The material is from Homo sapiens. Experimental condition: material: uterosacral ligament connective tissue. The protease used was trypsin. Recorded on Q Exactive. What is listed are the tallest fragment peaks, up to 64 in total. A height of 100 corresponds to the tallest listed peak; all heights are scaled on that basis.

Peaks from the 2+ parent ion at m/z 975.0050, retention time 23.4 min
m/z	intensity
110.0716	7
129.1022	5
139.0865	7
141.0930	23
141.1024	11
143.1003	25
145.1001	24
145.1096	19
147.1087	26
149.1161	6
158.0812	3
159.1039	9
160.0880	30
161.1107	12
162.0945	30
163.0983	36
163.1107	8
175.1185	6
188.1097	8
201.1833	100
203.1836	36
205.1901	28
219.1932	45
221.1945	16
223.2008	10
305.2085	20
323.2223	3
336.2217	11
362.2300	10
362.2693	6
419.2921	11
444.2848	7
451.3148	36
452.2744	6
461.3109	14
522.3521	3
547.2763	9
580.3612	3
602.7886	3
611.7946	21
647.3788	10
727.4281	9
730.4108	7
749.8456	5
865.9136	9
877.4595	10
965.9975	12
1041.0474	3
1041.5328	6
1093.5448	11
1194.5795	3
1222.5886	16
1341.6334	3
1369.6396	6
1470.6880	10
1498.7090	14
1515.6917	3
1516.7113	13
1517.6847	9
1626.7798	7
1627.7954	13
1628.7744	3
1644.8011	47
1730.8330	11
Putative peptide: [iTRAQ8plex]-RGETESEEFEK[iTRAQ8plex]
Confidence: secure
Modified residues: an iTRAQ 8-plex tag on the N-terminus and an iTRAQ 8-plex tag on K11 | Molecular formula: C69[13C]14H133N21[15N]2O30 | Share of listed intensity explained: 21% | Bond coverage: 7 of 10 | Source protein: Caldesmon (CALD1, Q05682) | Protein positions: 543-553 | Measured neutral mass: 1947.995 Da | Order not fixed by the main ion series: G2-E3, T4-E5, S6-E7
Explained peaks:
110.0716	7	none
129.1022	5	none
139.0865	7	none
141.0930	23	none
141.1024	11	none
143.1003	25	none
145.1001	24	none
145.1096	19	none
147.1087	26	none
149.1161	6	none
158.0812	3	none
159.1039	9	none
160.0880	30	none
161.1107	12	none
162.0945	30	none
163.0983	36	none
163.1107	8	none
175.1185	6	none
188.1097	8	none
201.1833	100	none
203.1836	36	none
205.1901	28	none
219.1932	45	none
221.1945	16	none
223.2008	10	none
305.2085	20	none
323.2223	3	none
336.2217	11	none
362.2300	10	none
362.2693	6	none
419.2921	11	none
444.2848	7	none
451.3148	36	y1+
452.2744	6	none
461.3109	14	b1+
522.3521	3	none
547.2763	9	b7++
580.3612	3	y2+
602.7886	3	b8-H2O++
611.7946	21	b8++
647.3788	10	b3+
727.4281	9	y3+
730.4108	7	b4-H2O+
749.8456	5	b10++
865.9136	9	none
877.4595	10	b5+
965.9975	12	precursor-H2O++
1041.0474	3	none
1041.5328	6	none
1093.5448	11	b7+
1194.5795	3	none
1222.5886	16	b8+
1341.6334	3	none
1369.6396	6	b9+
1470.6880	10	y10-H2O+
1498.7090	14	b10+
1515.6917	3	none
1516.7113	13	none
1517.6847	9	none
1626.7798	7	none
1627.7954	13	none
1628.7744	3	none
1644.8011	47	none
1730.8330	11	none